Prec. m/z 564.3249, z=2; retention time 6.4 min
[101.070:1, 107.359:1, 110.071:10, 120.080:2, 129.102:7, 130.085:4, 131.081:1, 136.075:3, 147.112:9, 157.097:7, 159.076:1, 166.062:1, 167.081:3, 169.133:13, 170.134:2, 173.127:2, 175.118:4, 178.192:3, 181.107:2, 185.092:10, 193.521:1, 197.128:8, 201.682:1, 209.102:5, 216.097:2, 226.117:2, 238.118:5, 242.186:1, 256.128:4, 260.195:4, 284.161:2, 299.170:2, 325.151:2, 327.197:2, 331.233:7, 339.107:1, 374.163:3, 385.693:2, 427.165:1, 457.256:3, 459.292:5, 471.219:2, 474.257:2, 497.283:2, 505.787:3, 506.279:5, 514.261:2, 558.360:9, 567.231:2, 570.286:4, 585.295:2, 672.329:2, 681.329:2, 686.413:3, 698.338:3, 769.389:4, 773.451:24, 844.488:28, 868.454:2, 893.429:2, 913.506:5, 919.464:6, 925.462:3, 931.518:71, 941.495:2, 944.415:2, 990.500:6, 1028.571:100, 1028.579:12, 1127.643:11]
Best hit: VPSASQVQAIK (99%)
Share of listed intensity explained: 78%; Bonds covered: 10 of 10
Fragment assignments: 101.070 imm Q, 129.102 y(1)-H2O, 130.085 y(1)-NH3, 131.081 int SA-CO, 147.112 y(1), 157.097 int PS-CO, 159.076 int SA, 167.081 int PS-H2O, 169.133 a(2), 185.092 int PS, 197.128 b(2), 216.097 int SQ, 238.118 int PSA-H2O, 242.186 y(2)-H2O, 256.128 int PSA, 260.195 y(2), 284.161 b(3), 299.170 int VQA, 331.233 y(3), 457.256 y(9)-H2O²⁺, 459.292 y(4), 471.219 int PSASQ, 505.787 y(10)-H2O²⁺, 506.279 y(10)-NH3²⁺, 558.360 y(5), 570.286 b(6), 686.413 y(6), 773.451 y(7), 844.488 y(8), 868.454 b(9), 913.506 y(9)-H2O, 931.518 y(9), 1028.571 y(10), 1127.643 parent

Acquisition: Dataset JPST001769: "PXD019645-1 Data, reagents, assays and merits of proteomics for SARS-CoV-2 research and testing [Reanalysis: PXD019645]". Protein cleavage by trypsin. What were the spectra measured on? Orbitrap Fusion Lumos.